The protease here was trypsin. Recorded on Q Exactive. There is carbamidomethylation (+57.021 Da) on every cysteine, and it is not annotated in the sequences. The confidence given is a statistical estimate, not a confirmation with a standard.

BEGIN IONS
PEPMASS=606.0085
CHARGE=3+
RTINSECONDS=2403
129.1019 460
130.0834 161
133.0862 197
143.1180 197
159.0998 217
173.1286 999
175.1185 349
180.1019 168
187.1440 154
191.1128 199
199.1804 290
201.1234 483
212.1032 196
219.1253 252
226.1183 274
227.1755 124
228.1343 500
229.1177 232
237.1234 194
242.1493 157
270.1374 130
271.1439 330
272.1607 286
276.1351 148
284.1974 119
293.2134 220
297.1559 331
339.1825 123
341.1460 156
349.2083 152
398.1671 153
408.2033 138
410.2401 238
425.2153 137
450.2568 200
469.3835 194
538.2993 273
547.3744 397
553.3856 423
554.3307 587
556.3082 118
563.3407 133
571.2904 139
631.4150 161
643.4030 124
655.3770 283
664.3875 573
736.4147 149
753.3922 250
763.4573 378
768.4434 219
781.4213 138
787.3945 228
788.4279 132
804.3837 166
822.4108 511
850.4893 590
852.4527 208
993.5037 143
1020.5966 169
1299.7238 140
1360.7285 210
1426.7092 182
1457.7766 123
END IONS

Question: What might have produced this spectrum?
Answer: {"TVAIAPNEGLSVTLTTTK": "99%"}

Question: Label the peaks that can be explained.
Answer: a2 173.1286; y8 850.4893; y6 664.3875; b2 201.1234; y1-H2O 129.1019; y7 763.4573; b3 272.1607; y13 1360.7285; y4 450.2568; y10 1020.5966; int PNE 341.1460; int PNEG 398.1671; y3 349.2083; y5 563.3407; int VAI 284.1974

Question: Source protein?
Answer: Ribosomal eL28/Mak16 domain-containing protein (LOC112294478, A0A2K1J3W5, Physcomitrium patens), residues 56 to 73.

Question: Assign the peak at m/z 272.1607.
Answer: Assignment for m/z 272.1607: b3, i.e. the first 3 residues (TVA), charge 1+.